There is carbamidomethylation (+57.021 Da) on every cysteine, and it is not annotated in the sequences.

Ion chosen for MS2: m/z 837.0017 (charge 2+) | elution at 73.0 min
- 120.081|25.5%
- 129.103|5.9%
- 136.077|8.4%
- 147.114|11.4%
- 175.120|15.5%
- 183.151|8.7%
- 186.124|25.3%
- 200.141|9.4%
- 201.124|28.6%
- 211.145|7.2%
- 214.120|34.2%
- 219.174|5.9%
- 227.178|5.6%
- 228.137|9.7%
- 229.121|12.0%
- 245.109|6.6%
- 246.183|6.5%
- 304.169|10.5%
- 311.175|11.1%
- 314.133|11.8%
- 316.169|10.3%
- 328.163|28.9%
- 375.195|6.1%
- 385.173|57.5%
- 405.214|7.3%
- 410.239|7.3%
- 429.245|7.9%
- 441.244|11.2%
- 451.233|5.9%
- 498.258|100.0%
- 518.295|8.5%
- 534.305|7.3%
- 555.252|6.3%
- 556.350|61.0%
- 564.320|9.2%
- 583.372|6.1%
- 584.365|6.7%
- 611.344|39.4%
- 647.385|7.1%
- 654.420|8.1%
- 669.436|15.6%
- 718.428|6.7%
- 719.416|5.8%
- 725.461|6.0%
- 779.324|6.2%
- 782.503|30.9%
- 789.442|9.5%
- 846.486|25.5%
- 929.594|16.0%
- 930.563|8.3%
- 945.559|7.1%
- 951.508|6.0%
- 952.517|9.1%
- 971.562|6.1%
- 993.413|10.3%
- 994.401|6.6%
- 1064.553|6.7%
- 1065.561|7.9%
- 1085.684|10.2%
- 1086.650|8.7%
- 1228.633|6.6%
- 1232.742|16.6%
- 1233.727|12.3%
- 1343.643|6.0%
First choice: NVNIFK(fo)FIIPNVVK
P(correct): 0.90
Error: +10.5 ppm; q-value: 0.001; Neutral mass: 1671.989 Da; Stretches of unproven order: N1-V2, F7-I8, P10-V12
Ions assigned:
- 120.081|25.5% immonium F
- 129.103|5.9% y1-18
- 136.077|8.4% ?
- 147.114|11.4% y1
- 175.120|15.5% ?
- 183.151|8.7% ?
- 186.124|25.3% a2
- 200.141|9.4% ?
- 201.124|28.6% ?
- 211.145|7.2% ?
- 214.120|34.2% b2
- 219.174|5.9% ?
- 227.178|5.6% ?
- 228.137|9.7% ?
- 229.121|12.0% ?
- 245.109|6.6% ?
- 246.183|6.5% y2
- 304.169|10.5% ?
- 311.175|11.1% PNV internal
- 314.133|11.8% ?
- 316.169|10.3% ?
- 328.163|28.9% b3
- 375.195|6.1% ?
- 385.173|57.5% ?
- 405.214|7.3% ?
- 410.239|7.3% ?
- 429.245|7.9% ?
- 441.244|11.2% b4
- 451.233|5.9% ?
- 498.258|100.0% ?
- 518.295|8.5% ?
- 534.305|7.3% ?
- 555.252|6.3% ?
- 556.350|61.0% y5
- 564.320|9.2% IFK(fo)F internal
- 583.372|6.1% ?
- 584.365|6.7% ?
- 611.344|39.4% ?
- 647.385|7.1% ?
- 654.420|8.1% ?
- 669.436|15.6% y6
- 718.428|6.7% ?
- 719.416|5.8% ?
- 725.461|6.0% ?
- 779.324|6.2% ?
- 782.503|30.9% ?
- 789.442|9.5% ?
- 846.486|25.5% ?
- 929.594|16.0% y8
- 930.563|8.3% ?
- 945.559|7.1% ?
- 951.508|6.0% ?
- 952.517|9.1% ?
- 971.562|6.1% ?
- 993.413|10.3% ?
- 994.401|6.6% ?
- 1064.553|6.7% ?
- 1065.561|7.9% ?
- 1085.684|10.2% y9
- 1086.650|8.7% ?
- 1228.633|6.6% ?
- 1232.742|16.6% y10
- 1233.727|12.3% ?
- 1343.643|6.0% ?

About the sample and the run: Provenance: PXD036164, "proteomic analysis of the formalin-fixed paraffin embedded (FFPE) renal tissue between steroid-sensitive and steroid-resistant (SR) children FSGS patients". Material from Homo sapiens was analysed. enzyme=trypsin. Measured on Q Exactive HF (HCD).